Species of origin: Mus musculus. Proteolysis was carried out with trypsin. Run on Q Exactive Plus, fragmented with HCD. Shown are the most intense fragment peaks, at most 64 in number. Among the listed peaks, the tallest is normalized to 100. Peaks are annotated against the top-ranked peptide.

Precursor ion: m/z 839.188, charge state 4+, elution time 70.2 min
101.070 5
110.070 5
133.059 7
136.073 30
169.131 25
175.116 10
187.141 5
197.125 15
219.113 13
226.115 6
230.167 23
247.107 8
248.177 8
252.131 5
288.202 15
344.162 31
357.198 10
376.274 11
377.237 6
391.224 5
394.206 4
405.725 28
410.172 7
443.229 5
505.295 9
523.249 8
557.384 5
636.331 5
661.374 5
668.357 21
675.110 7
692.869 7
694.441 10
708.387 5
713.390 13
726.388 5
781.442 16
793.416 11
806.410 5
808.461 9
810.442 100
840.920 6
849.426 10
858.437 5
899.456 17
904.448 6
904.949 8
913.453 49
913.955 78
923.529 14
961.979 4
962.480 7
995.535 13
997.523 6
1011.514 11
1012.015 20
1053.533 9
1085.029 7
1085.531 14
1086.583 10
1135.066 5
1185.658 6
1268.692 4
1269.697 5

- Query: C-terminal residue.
  R, arginine.

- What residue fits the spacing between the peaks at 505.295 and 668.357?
  Gap 163.062: tyrosine (Y), residue mass 163.063.

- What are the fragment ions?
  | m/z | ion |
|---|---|
| 175.116 | y1 +R |
| 288.202 | y2 +L |
| 713.390 | y6 |
| 357.198 | y6 2+ |
| 810.442 | y7 +P |
| 405.725 | y7 2+ |
| 923.529 | y8 +I |
| 1086.583 | y9 +Y |
| 1185.658 | y10 +V |
| 377.237 | b1 +[TMT6plex]-F |
| 505.295 | b3 +GA |
| 668.357 | b4 +Y |
| 781.442 | b5 +I |
| 995.535 | b7 +VD |
| 661.374 | b10 2+ +GLR |
| 849.426 | b13 2+ +EC[Carbamidomethyl]S |
| 913.453 | b14 2+ +Q |
| 961.979 | b15 2+ +P |
| 1011.514 | b16 2+ +V |
| 1085.029 | b17 2+ +M[Oxidation] |
| 793.416 | y7-NH3 |
| 1268.692 | y11-CH4SO |
| 840.920 | b13-NH3 2+ |
| 904.448 | b14-H2O 2+ |
| 904.949 | b14-NH3 2+ |
| 169.131 | internal PV-CO |
| 197.125 | internal PV |
| 219.113 | internal VM[Oxidation]-CO |
| 226.115 | internal QP |
| 247.107 | internal VM[Oxidation] |
| 344.162 | internal PVM[Oxidation] |
| 394.206 | internal PPQA |
| 410.172 | internal M[Oxidation]VY |
| 443.229 | internal PVM[Oxidation]V |
| 523.249 | internal PPQAE |
| 636.331 | internal PPQAEL |
| 101.070 | imm Q |
| 136.073 | imm Y |
| 230.167 | tag ion |
| 913.955 | b14 2+ isotope |
| 962.480 | b15 2+ isotope |
| 1012.015 | b16 2+ isotope |
| 1085.531 | b17 2+ isotope |
| 1269.697 | y11-CH4SO isotope |

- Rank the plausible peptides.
    [TMT6plex]-FGAYIVDGLREC[Carbamidomethyl]SQPVM[Oxidation]VYIPPQAELR: highly likely